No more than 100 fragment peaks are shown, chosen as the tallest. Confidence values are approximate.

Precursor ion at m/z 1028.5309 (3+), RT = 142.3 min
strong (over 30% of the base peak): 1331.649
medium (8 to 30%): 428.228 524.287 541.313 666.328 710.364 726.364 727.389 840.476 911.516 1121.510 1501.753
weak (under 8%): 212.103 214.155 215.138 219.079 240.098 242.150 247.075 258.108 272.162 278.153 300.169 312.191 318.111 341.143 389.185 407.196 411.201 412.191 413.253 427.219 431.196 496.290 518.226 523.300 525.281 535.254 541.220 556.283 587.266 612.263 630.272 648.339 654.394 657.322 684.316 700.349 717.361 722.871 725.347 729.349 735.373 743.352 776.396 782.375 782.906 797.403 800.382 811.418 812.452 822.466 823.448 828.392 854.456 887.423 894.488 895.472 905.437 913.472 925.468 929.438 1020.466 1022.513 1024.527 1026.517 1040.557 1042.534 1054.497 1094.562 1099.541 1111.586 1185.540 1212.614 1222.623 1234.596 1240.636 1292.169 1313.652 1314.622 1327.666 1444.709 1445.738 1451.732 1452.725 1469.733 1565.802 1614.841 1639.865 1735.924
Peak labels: 278.153 -> y2; 407.196 -> y3; 535.254 -> y4; 648.339 -> y5; 776.396 -> y6; 905.437 -> y7; 1020.466 -> y8; 1121.510 -> y9; 1234.596 -> y10; 1331.649 -> y11; 666.328 -> y11++; 722.871 -> y12++; 1501.753 -> y13; 1614.841 -> y14; 1022.513 -> y18++; 242.150 -> b2; 428.228 -> b3; 541.313 -> b4; 727.389 -> b5; 840.476 -> b6; 911.516 -> b7; 1040.557 -> b8; 1111.586 -> b9; 1240.636 -> b10; 1469.733 -> b12; 389.185 -> y3-H2O; 518.226 -> y4-NH3; 887.423 -> y7-H2O; 1313.652 -> y11-H2O; 1314.622 -> y11-NH3; 657.322 -> y11-H2O++; 913.472 -> y16-H2O++; 411.201 -> b3-NH3; 523.300 -> b4-H2O; 524.287 -> b4-NH3; 710.364 -> b5-NH3; 822.466 -> b6-H2O; 823.448 -> b6-NH3; 894.488 -> b7-NH3; 1094.562 -> b9-NH3; 1222.623 -> b10-H2O; 1451.732 -> b12-H2O; 1452.725 -> b12-NH3; 1565.802 -> b13-NH3; 214.155 -> a2; 215.138 -> TL internal; 240.098 -> EQ-H2O internal; 258.108 -> EQ internal; 272.162 -> TLG internal; 300.169 -> LW internal; 312.191 -> PIT internal; 413.253 -> LWL internal; 427.219 -> PITD internal; 684.316 -> PITDEQ internal
Peptide call: QLWLWLAEAEQTLGLPITDEQIQEMK
Reliability: very strong
Modified residues: none
Chemical formula: C140H219N33O43S
Theoretical neutral mass: 3082.5685 Da
Precursor error: +0.8 ppm
Share of listed intensity explained: 74%
Backbone bonds with an ion: 22 of 25
Observed mass: 3082.571 Da

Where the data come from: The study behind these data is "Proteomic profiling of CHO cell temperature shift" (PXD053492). Taxonomy: Cricetulus griseus. Experimental condition: strain: CHO-K1 (monoclonal antibody producing); material: cells; medium: SFM-II; treatment: 37 °C (no shift). The digesting enzyme was trypsin. Note that the data were acquired on Orbitrap Eclipse with HCD fragmentation.